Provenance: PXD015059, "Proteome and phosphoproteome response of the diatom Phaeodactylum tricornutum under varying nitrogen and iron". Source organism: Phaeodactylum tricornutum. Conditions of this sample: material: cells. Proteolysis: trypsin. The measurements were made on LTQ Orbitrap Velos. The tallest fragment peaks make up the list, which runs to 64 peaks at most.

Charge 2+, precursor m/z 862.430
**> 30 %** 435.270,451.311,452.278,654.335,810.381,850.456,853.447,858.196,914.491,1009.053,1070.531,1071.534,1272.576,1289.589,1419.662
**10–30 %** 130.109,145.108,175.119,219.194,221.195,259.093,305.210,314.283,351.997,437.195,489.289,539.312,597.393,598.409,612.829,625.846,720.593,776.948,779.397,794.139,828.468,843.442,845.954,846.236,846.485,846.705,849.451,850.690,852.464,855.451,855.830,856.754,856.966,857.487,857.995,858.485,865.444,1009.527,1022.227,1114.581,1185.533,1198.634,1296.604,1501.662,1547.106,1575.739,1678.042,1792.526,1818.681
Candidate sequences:
1) [+304.2054]-FSDFLPM[+31.9898]DFLR: high, 85%
2) anything else: very low, 15%
Modified residues: an iTRAQ 8-plex tag on the N-terminus and dioxidation on M7
Chemical formula: C73[13C]7H118N17[15N]O22S
Matched intensity: 30%
Backbone bonds with an ion: 6 of 10
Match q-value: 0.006
Neutral mass: 1722.845 Da
Order not shown by the fragments: F4-L5, P6-D8, F9-L10
Labelled peaks: 175.119 = y1, 305.210 = cleaved tag, 435.270 = y3, 452.278 = b1, 539.312 = b2, 654.335 = b3, 810.381 = y6, 914.491 = b5, 1070.531 = y8, 1071.534 = y8 iso1, 1272.576 = y10, 1289.589 = b8